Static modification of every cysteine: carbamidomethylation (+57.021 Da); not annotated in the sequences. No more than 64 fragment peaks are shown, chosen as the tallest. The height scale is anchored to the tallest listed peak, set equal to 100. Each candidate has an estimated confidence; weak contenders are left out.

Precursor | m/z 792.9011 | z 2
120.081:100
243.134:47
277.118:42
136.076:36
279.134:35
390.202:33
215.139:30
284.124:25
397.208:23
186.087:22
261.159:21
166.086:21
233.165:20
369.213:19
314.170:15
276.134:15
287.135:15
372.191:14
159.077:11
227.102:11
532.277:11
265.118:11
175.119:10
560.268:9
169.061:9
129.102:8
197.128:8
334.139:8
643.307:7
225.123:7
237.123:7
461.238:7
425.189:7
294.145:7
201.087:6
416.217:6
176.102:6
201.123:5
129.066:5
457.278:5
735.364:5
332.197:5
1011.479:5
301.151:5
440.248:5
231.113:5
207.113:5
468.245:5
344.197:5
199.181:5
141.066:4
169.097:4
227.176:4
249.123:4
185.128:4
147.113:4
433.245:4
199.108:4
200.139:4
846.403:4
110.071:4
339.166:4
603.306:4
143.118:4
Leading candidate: ELFIAPEGLYTGQF (leaning, 65%)
Fragment matches:
120.08  F immonium
243.13  b2
277.12  y2-NH3
136.08  Y immonium
390.20  b3
215.14  a2
284.12  internal PEG
397.21  internal PEGL
186.09  internal GQ
261.16  internal LF
166.09  y1
233.17  internal LF-CO
276.13  y2-H2O
287.14  internal TGQ
372.19  b3-H2O
159.08  internal TG
227.10  internal PE
265.12  internal YT
560.27  internal PEGLY
334.14  y3-NH3
225.12  b2-H2O
237.12  internal YT-CO
294.15  y2
332.20  internal FIA
1011.48  y9
141.07  internal TG-H2O
169.10  internal AP
185.13  internal IA
199.11  internal PE-CO

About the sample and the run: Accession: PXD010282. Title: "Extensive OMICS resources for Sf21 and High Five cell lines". The study's record names Spodoptera frugiperda and Trichoplusia ni. Recorded for this sample: strain: Sf21; material: cells; extract: tryptic peptides, high pH reversed-phase prefractionated; method: MaxQuant Andromeda peak list, HCD FTMS. Protein digestion was performed with trypsin. Fragment m/z values are singly charged equivalents where a charge could be assigned, and as recorded otherwise.